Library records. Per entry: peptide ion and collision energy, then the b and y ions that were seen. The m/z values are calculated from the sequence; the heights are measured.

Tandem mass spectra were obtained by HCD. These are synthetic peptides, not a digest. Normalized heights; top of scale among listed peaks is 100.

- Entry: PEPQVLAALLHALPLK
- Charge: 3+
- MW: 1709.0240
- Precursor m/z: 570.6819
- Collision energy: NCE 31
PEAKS
147.113: 39 y1
227.103: 100 b2
339.719: 42 y6++
357.250: 91 y3
396.261: 9 y7++
452.214: 8 b4
470.334: 24 y4
488.321: 11 y9++
541.371: 40 y5
551.282: 15 b5
580.382: 27 y11++
620.856: 13 b12++
629.916: 20 y12++
677.398: 12 b13++
678.430: 66 y6
742.472: 83 y14++
791.514: 31 y7
806.441: 23 b8
904.598: 19 y8
919.525: 13 b9
975.635: 30 y9
1046.672: 35 y10
1159.756: 30 y11
1258.825: 31 y12

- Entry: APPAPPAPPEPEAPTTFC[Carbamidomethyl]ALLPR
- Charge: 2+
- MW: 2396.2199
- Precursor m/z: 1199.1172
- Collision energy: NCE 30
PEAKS
169.097: 10 b2
266.150: 26 b3
272.172: 4 y2
337.187: 17 b4
434.240: 8 b5
531.293: 6 b6
602.330: 19 b7
736.882: 1 y13++
898.456: 39 y16++
925.478: 3 b10
982.501: 1 y18++
1031.027: 100 y19++
1115.072: 1 y21++
1163.599: 15 y22++
1175.624: 4 y10
1246.661: 4 y11
1472.757: 8 y13
1698.852: 1 y15
1795.905: 8 y16

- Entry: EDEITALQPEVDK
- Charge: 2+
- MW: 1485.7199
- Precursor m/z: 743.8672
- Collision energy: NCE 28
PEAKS
147.113: 4 y1
245.077: 27 b2
262.140: 15 y2
361.208: 9 y3
374.119: 79 b3
487.203: 9 b4
490.251: 3 y4
500.769: 1 y9++
587.304: 100 y5
659.288: 9 b6
715.362: 19 y6
772.372: 5 b7
828.446: 33 y7
899.483: 38 y8
1000.531: 79 y9
1113.615: 13 y10
1242.658: 3 y11

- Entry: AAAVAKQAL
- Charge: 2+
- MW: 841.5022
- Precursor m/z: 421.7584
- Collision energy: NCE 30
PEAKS
132.102: 46 y1
143.081: 100 b2
203.139: 9 y2
214.119: 67 b3
313.187: 27 b4
315.203: 8 y6++
331.198: 15 y3
459.293: 30 y4
530.330: 90 y5
629.398: 36 y6
640.378: 21 b7
700.435: 38 y7
711.415: 8 b8
771.472: 6 y8

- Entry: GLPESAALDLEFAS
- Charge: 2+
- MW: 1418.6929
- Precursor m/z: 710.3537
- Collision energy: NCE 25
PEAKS
106.050: 20 y1
171.113: 31 b2
177.087: 62 y2
268.166: 9 b3
324.155: 36 y3
397.208: 15 b4
453.198: 11 y4
555.277: 22 b6
566.282: 14 y5
626.314: 55 b7
681.309: 12 y6
739.398: 45 b8
794.393: 20 y7
854.425: 23 b9
865.430: 8 y8
967.509: 22 b10
1096.552: 100 b11
1243.620: 40 b12

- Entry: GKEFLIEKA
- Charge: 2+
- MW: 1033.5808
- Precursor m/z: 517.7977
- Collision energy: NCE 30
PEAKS
186.124: 100 b2
218.150: 57 y2
315.166: 36 b3
347.193: 28 y3
460.277: 28 y4
462.235: 26 b4
473.274: 9 b8++
489.287: 14 y8++
573.361: 20 y5
575.319: 30 b5
688.403: 23 b6
720.429: 42 y6
817.445: 33 b7
849.472: 87 y7

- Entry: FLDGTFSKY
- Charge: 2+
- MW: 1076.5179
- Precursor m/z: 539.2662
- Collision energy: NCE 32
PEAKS
182.081: 10 y1
261.160: 26 b2
310.176: 29 y2
376.187: 6 b3
397.208: 29 y3
544.277: 15 y4
645.324: 5 y5
702.346: 30 y6
817.373: 100 y7
930.457: 24 y8

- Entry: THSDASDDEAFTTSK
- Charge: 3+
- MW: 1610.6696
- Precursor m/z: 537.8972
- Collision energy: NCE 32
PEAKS
147.113: 16 y1
234.145: 29 y2
239.114: 38 b2
256.609: 2 b5++
292.158: 8 y5++
300.125: 3 b6++
326.146: 10 b3
335.193: 37 y3
357.638: 2 b7++
415.152: 7 b8++
436.240: 66 y4
441.173: 17 b4
479.673: 4 b9++
512.210: 41 b5
583.309: 100 y5
599.242: 24 b6
654.346: 94 y6
714.269: 35 b7
783.388: 20 y7
829.296: 62 b8
898.415: 13 y8
958.338: 38 b9
1013.442: 3 y9
1029.376: 13 b10

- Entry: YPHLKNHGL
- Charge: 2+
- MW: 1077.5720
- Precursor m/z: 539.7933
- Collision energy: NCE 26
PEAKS
189.123: 2 y2
261.123: 4 b2
326.182: 2 y3
398.182: 3 b3
409.735: 100 y7++
440.225: 1 y4
445.735: 5 b7++
458.262: 20 y8++
474.246: 4 b8++
511.266: 1 b4
568.320: 6 y5
681.404: 7 y6
818.463: 11 y7
915.516: 1 y8